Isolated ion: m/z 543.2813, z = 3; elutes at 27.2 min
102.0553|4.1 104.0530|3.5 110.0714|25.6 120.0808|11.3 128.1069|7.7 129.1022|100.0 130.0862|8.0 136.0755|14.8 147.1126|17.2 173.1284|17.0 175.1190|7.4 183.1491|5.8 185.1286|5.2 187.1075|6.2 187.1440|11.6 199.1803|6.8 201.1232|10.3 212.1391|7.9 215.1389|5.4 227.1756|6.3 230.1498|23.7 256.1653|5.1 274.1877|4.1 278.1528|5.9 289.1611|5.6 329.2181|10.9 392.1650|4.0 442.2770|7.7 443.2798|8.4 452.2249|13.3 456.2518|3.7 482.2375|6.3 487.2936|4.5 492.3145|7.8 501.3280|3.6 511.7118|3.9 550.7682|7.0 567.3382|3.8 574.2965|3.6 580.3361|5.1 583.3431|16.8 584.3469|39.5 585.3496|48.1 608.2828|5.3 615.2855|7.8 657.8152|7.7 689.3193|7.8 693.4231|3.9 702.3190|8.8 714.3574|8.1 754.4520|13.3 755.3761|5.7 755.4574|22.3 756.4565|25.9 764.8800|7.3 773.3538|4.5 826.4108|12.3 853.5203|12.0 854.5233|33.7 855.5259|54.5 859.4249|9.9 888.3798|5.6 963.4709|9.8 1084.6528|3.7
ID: VTIVDHHAATASFMK
How sure: very high
Mods: none | Formula: C72H114N20O21S | Theoretical neutral mass: 1626.8188 Da | Error: +2.0 ppm | Bonds covered: 10 of 14 | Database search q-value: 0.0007 | Organism: Homo sapiens | Neutral mass: 1626.822 Da | Residues whose order the peaks leave open: A9-F13
Fragment assignments: Imm-M (104.05); Imm-H (110.07); Imm-F (120.08); y1-18 (129.10); y1-17 (130.09); y1 (147.11); a2 (173.13); b2 (201.12); y2 (278.15); y9^2 (482.24); y10^2 (550.77); y11^2 (608.28); y12^2 (657.82); y13^2 (714.36); y7 (755.38); y14^2 (764.88); y8 (826.41); y9 (963.47)

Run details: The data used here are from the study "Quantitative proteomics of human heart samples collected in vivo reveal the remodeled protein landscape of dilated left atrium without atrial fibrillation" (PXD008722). The biological material was derived from Homo sapiens. The sample was digested using trypsin. These are HCD spectra acquired on Q Exactive.